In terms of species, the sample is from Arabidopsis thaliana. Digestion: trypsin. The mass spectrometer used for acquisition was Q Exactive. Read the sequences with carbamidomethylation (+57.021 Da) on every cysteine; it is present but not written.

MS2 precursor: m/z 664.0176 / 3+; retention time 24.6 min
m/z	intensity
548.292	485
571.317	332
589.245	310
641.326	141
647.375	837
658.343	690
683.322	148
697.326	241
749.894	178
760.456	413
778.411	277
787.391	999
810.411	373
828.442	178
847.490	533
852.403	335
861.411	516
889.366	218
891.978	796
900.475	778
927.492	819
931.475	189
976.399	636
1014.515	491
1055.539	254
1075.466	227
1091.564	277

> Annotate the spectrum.
571.32 → b5
647.38 → y6
658.34 → b6
760.46 → y7
787.39 → b7
847.49 → y8
900.48 → b8
931.48 → y17++
1014.52 → b9

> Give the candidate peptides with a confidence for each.
KAEELSELNESLVDKASK - almost certain